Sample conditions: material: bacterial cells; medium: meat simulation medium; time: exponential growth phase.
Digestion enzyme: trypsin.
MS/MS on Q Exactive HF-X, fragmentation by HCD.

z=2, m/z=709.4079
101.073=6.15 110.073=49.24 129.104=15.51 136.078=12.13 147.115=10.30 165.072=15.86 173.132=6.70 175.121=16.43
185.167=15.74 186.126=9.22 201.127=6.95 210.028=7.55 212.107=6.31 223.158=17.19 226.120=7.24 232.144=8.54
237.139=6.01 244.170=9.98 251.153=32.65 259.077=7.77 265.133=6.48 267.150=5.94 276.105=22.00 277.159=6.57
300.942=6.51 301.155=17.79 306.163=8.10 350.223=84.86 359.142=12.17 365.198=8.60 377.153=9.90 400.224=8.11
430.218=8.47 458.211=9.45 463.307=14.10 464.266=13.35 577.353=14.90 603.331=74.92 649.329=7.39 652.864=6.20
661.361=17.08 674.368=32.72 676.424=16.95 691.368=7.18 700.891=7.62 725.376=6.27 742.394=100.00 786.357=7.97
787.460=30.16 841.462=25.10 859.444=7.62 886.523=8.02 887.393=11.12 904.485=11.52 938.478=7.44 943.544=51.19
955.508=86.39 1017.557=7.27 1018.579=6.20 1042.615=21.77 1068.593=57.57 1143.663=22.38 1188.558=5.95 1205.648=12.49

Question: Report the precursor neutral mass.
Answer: Using (m/z − 1.00728) × 2, the mass is 1416.801 Da.

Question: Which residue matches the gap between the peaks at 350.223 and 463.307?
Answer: Gap 113.084: leucine or isoleucine (L/I), residue mass 113.084.

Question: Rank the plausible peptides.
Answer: IVHLNVPINNER
Certainty: almost certain, 99%

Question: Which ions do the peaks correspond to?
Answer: y1 = 175.121; y6 = 742.394; y7 = 841.462; y8 = 955.508; y9 = 1068.593; y10 = 1205.648; y10(2+) = 603.331; y11(2+) = 652.864; b3 = 350.223; b4 = 463.307; b5 = 577.353; b6 = 676.424; y8-17 = 938.478; a2 = 185.167; precursor-17(2+) = 700.891; internal-HL-28 = 223.158; internal-VH = 237.139; internal-HL = 251.153; internal-HLN = 365.198; internal-VHLN = 464.266; Imm-H = 110.073
Looks chimeric with: M[Oxidation]QTVGVIGTGNIGR [z=2] - y2 = 232.144; b2 = 276.105; b3 = 377.153; y7 = 674.368; y9 = 886.523; y10 = 943.544; y11 = 1042.615; y12 = 1143.663